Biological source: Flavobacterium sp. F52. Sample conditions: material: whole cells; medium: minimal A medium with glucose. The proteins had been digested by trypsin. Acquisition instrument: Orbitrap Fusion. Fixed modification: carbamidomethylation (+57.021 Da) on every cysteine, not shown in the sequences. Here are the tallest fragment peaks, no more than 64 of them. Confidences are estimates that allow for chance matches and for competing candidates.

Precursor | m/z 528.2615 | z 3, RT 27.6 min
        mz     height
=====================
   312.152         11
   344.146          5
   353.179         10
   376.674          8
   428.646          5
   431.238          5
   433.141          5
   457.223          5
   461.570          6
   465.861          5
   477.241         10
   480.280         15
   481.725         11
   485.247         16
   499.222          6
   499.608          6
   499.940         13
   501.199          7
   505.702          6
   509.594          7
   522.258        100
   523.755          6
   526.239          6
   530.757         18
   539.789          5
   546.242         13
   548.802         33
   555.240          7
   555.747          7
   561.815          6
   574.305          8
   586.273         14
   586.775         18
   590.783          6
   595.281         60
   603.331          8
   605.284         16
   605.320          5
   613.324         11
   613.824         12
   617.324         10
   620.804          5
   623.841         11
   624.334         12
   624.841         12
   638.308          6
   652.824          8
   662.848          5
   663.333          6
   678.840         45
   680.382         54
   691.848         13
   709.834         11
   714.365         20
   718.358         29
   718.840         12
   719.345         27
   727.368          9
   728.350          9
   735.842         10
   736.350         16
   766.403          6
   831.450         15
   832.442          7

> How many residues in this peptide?
Residue count: 13.

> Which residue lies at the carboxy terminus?
That is lysine (K).

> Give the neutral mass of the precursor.
First m/z − 1.00728, then × 3: 1581.763 Da.

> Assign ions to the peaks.
DEV internal 344.146
b6²⁺ 376.674
y11³⁺ 461.570
y8²⁺ 480.280
b8-H2O²⁺ 481.725
y12³⁺ 485.247
parent-H2O³⁺ 522.258
b9-H2O²⁺ 546.242
b9²⁺ 555.240
b9²⁺ isotope 555.747
y9²⁺ 561.815
y5 603.331
y10-H2O²⁺ 617.324
y11²⁺ 691.848
b12-H2O²⁺ 709.834
y6 718.358
b12²⁺ 718.840
y12²⁺ 727.368
y7 831.450

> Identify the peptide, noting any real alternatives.
EAMEYKIDEVLDK
P(correct): 99%
Lower-ranked matches: n/a